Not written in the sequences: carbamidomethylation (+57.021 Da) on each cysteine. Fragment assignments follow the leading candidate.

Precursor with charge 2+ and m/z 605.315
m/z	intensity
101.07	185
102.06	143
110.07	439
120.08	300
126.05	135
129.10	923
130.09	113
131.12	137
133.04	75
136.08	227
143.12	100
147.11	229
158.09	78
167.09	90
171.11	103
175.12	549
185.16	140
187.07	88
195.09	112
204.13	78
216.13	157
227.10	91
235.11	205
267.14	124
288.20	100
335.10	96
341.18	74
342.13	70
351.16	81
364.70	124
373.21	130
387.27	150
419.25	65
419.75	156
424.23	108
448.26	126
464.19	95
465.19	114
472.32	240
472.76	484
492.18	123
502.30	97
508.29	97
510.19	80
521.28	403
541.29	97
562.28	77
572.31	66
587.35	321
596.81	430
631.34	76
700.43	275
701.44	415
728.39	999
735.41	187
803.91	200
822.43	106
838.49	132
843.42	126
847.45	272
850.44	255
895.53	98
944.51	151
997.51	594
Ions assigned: 175.12 y(1) | 288.20 y(2) | 472.32 y(4) | 587.35 y(5) | 700.43 y(6) | 419.25 y(7) 2+ | 187.07 b(2) | 510.19 b(5) | 158.09 y(1)-NH3 | 492.18 b(5)-H2O | 102.06 a(1) | 110.07 imm H
Potential peptides:
1. EGEGHLDALLR (prob. 99%)
Modifications: none
Elemental formula: C51H84N16O18
Intensity explained: 20%
Cleavages seen: 7 of 10
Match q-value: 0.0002
Precursor neutral mass: 1208.615 Da

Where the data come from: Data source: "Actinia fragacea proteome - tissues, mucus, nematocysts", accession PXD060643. The biological material was derived from Actinia fragacea. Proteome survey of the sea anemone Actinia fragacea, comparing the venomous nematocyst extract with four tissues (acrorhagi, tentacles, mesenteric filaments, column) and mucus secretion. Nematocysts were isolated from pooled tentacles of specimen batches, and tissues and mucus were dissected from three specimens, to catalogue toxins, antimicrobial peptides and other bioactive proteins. Recorded for this sample: material: nematocysts; extract: SDT buffer protein extract, trypsin digest. enzyme=trypsin. The mass spectrometer used for acquisition was Q Exactive HF.